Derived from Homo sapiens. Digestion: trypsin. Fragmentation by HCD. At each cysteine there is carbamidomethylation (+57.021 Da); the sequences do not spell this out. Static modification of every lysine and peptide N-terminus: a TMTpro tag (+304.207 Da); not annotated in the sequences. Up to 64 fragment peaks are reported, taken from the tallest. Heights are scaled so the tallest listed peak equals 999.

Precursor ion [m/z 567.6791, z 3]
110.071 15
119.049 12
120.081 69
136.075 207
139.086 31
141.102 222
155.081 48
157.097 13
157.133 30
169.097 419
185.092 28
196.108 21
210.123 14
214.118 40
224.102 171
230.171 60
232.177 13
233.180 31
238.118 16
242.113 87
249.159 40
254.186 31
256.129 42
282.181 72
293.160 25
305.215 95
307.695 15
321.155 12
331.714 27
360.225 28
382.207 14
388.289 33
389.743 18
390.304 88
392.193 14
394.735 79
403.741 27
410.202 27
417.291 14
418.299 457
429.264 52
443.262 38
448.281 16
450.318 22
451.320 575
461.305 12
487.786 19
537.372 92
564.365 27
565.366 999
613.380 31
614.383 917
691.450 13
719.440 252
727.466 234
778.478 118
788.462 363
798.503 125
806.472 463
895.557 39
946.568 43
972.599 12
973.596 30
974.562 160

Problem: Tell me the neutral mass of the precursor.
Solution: 1700.015 Da, obtained as 3 × (m/z − 1.00728).

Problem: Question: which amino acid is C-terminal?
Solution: Lysine, symbol K.

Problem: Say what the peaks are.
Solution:
mz,ion
120.081,immonium F
136.075,immonium Y
141.102,int PA-CO
155.081,int PG
157.097,int SP-CO
169.097,int PA
185.092,int SP
224.102,int PGS-H2O
238.118,int SPA-H2O
242.113,int PGS
256.129,int SPA
282.181,int PAI
305.215,intact tag
307.695,y2^2+
390.304,a1
410.202,int PGSPA
418.299,b1
448.281,y5^2+
451.320,y1
537.372,a2
565.366,b2
614.383,y2
691.450,a4
719.440,b4
727.466,y3
778.478,a5
788.462,b5-H2O
798.503,y4
806.472,b5
895.557,y5
946.568,a7
974.562,b7

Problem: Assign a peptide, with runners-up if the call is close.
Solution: LFPGSPAIYK (99%)

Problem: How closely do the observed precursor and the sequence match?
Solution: From the calculated m/z, 567.6792, an error of -0.2 ppm follows.

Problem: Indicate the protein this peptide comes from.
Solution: RANBP2-like and GRIP domain-containing protein 1 (RGPD1, P0DJD0), residues 115 to 124; the same sequence is also encoded elsewhere (other genes: 6).